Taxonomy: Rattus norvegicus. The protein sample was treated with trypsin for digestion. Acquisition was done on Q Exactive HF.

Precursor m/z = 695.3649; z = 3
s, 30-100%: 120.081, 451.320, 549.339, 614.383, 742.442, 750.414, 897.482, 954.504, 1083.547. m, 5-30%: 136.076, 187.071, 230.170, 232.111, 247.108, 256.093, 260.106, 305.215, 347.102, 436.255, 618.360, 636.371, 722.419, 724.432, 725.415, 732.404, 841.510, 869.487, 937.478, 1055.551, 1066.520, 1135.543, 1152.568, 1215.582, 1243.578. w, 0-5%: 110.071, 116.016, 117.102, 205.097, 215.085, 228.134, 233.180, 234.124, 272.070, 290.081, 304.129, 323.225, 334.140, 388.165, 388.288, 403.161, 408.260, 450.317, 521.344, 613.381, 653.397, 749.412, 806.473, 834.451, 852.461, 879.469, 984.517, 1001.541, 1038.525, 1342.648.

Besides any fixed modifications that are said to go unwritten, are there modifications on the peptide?
Yes - a TMTpro tag on the N-terminus, carbamidomethylation on C8 and a TMTpro tag on K12.

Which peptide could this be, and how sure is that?
(+304.21)-MLSNFGEC(+57.02)VQYK(+304.21) 0.99

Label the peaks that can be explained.
b4+ 750.414, y2+ 614.383, y1+ 451.320, immonium F 120.081, b7+ 1083.547, y3+ 742.442, b5+ 897.482, b6+ 954.504, b2+ 549.339, y3-NH3+ 725.415, b1+ 436.255, b3+ 636.371, y3-H2O+ 724.432, b4-H2O+ 732.404, int. C(+57.02)V-CO 232.111, a5+ 869.487, y4+ 841.510, b8+ 1243.578, a7+ 1055.551, b7-NH3+ 1066.520, b3-H2O+ 618.360, b6-NH3+ 937.478, tag ion 305.215, immonium Y 136.076, int. GE 187.071, a4+ 722.419, a8+ 1215.582, int. C(+57.02)V 260.106, int. GEC(+57.02) 347.102, y5+ 1001.541, int. C(+57.02)VQ 388.165, int. VQ 228.134, b5-H2O+ 879.469, int. FG 205.097, a1+ 408.260, int. FGE 334.140, a2+ 521.344, int. EC(+57.02) 290.081, b9+ 1342.648, y5-NH3+ 984.517, int. EC(+57.02)-H2O 272.070

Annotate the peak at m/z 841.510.
The annotation at m/z 841.510 is y4+, which stands for the last 4 residues (VQYK), charge 1+.